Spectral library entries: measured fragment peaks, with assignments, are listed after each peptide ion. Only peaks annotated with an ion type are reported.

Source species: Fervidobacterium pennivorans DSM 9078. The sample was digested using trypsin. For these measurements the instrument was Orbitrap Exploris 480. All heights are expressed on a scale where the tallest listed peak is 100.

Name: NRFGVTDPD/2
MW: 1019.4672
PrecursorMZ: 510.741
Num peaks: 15
120.081 6 imm(F)
213.087 6 y2-18
231.097 100 y2
254.125 8 b2-17
271.152 6 b2
316.150 6 internal VTD
346.124 5 y3
475.243 6 b4
546.316 7 a5
574.304 7 b5
647.359 5 a6
657.349 4 b6-18
675.361 7 b6
773.365 6 b7-17
790.382 75 b7
Estimated confidence: 99%

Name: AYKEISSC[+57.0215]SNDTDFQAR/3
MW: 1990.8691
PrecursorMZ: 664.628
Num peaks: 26
120.080 35 imm(F)
133.042 73 imm(C(cam))
136.075 72 imm(Y)
175.118 84 y1
207.112 73 a2
235.107 22 b2
246.155 38 y2
248.069 19 internal SC[+57.0215]
276.132 11 internal FQ
374.212 34 y3
391.159 29 internal DFQ
474.234 19 b4-18
492.243 41 b4
521.281 100 y4
605.326 38 b5
636.307 91 y5
692.358 14 b6
737.354 100 y6
779.397 13 b7
834.372 20 y7-18
835.362 14 y7-17
852.380 81 y7
949.397 24 y8-17
966.423 54 y8
1036.428 30 y9-17
1053.457 53 y9
Estimated confidence: 99%